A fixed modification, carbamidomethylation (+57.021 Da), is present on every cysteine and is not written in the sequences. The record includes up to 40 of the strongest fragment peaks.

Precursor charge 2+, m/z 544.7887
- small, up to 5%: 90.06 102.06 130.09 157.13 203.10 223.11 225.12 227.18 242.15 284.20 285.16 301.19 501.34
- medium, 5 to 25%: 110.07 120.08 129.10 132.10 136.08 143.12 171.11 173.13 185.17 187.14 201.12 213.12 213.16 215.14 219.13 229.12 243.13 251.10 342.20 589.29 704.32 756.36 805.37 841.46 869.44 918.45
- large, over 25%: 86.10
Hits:
  VAITDLDEGR	strong, 90%
PTMs: none; Monoisotopic mass: 1087.5510 Da; Mass error: +10.9 ppm; Bonds covered: 4 of 9; Protein: Sorbitol dehydrogenase (NEMVEDRAFT_v1g193535, A7SU04); Protein positions: 162-171; Precursor neutral mass: 1087.563 Da; Order not shown by the fragments: V1-A2, L6-R10
Fragment annotation: y5 = 589.29, y6 = 704.32, y7 = 805.37, y8 = 918.45, b2 = 171.11, b3 = 284.20, a2 = 143.12, int. IT-CO = 187.14, int. DL-CO = 201.12, int. IT = 215.14, int. DL = 229.12, imm(L/I) = 86.10, imm(E) = 102.06

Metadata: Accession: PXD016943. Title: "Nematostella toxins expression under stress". Organism: Nematostella vectensis. The proteins underwent trypsin digestion. The measurements used Q Exactive as the mass spectrometer and HCD for fragmentation.